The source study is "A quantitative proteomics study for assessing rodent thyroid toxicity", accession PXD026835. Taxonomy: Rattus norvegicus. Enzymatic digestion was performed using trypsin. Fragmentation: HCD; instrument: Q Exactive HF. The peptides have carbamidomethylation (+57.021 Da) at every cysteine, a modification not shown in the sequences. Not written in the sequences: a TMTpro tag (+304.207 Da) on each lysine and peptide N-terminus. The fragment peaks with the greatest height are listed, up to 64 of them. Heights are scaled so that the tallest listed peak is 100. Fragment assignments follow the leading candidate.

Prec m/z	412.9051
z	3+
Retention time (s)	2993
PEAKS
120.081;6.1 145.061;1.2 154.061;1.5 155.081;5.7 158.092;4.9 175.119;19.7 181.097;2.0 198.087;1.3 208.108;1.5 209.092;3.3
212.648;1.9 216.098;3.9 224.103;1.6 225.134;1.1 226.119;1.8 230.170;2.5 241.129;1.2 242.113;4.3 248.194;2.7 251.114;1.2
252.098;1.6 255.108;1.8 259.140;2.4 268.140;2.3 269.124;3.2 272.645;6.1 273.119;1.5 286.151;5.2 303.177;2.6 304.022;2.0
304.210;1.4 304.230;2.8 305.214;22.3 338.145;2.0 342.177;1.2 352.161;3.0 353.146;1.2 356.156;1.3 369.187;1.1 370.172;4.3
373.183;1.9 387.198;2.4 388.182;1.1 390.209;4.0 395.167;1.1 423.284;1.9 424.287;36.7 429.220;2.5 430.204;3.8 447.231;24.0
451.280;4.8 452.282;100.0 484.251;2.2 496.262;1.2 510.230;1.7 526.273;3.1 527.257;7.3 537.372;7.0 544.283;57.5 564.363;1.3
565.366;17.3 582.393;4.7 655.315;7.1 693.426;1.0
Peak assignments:
175.12	y1
303.18	y2
390.21	y3
447.23	y4
544.28	y5
272.65	y5^2+
452.28	b1
565.37	b2
693.43	b3
158.09	y1-NH3
286.15	y2-NH3
373.18	y3-NH3
429.22	y4-H2O
430.20	y4-NH3
526.27	y5-H2O
527.26	y5-NH3
655.32	y6-NH3
424.29	a1
537.37	a2
145.06	GS internal
155.08	PG internal
198.09	SQ-H2O internal
216.10	SQ internal
224.10	PGS-H2O internal
226.12	QP internal
242.11	PGS internal
255.11	GSQ-H2O internal
273.12	GSQ internal
370.17	QPGS internal
120.08	immonium F
305.21	cleaved tag
Proposed peptide: FLQPGSQR - almost certain
Mods: only the fixed ones
Formula: C49[13C]7H90N14[15N]2O15
Monoisotopic mass: 1235.6947 Da
Precursor mass error: -1.0 ppm
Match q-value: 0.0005
Stretches of unproven order: none